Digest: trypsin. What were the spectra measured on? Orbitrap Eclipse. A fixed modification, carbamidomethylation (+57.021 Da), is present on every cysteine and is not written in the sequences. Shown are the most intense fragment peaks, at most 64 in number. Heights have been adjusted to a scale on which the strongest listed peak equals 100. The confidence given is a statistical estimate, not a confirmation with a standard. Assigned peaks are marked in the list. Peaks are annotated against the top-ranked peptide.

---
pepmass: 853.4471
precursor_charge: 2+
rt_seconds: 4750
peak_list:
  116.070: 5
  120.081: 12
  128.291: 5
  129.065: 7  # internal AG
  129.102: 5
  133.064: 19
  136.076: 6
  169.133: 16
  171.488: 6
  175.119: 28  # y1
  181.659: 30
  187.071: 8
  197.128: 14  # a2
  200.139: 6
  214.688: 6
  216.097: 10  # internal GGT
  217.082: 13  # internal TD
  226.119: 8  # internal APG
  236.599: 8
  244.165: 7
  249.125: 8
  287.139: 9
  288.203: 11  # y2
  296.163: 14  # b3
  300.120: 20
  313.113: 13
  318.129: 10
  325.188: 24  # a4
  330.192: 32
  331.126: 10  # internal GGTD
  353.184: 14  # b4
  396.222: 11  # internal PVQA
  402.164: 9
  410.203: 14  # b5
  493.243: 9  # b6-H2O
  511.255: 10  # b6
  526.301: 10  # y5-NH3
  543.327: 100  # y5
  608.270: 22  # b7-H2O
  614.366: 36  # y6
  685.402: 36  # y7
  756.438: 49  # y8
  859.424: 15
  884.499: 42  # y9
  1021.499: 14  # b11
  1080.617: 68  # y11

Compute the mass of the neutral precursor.
1704.880 Da, calculated as (m/z − 1.00728) × 2.

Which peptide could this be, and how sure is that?
[Gln->pyro-Glu]-QLAGGTDPVQAAAPGTIR
Match confidence: confident

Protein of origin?
Nucleoside diphosphate kinase (ndkA, P9WJH7), residues 87 to 104.

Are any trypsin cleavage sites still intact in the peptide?
Count: 0.

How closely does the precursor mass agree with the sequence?
The theoretical m/z is 853.4470, which gives an error of +0.1 ppm.